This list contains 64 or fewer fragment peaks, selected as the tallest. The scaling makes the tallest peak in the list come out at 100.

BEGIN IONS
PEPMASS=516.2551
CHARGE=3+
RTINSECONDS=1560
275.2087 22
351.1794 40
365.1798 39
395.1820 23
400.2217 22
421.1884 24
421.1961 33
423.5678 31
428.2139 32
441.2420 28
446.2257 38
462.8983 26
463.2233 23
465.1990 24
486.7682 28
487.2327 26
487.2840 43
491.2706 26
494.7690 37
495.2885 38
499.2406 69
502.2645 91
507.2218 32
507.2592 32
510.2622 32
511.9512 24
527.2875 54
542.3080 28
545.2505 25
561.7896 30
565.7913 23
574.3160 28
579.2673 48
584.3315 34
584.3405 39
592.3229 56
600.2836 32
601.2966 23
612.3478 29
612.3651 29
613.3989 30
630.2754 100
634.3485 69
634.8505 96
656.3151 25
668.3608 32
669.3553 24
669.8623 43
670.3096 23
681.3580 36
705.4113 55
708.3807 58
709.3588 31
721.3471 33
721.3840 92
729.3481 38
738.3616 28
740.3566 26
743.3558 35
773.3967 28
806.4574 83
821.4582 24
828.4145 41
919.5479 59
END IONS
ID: ADDYYITITESKK
Reliability: 99%
Elemental formula: C69H107N15O25 | Error: -8.3 ppm | Explained intensity: 16% | Bond coverage: 6 of 12 | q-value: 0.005 | Stretches of unproven order: D2-Y5, T9-S11
Peak annotations: y2 = 275.2087, parent-H2O 3+ = 510.2622, y5-H2O = 574.3160, y5 = 592.3229, y6 = 705.4113, y12-H2O 2+ = 729.3481, y12 2+ = 738.3616, y7 = 806.4574, y8 = 919.5479

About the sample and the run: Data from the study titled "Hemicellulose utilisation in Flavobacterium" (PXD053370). Source organism: Flavobacterium sp. F52. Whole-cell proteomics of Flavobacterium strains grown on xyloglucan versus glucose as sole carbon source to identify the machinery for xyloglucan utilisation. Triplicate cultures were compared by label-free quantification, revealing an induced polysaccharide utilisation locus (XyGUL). Experimental condition: material: whole cells; medium: minimal A medium with glucose. The protein sample was treated with trypsin for digestion. Instrument: Orbitrap Fusion.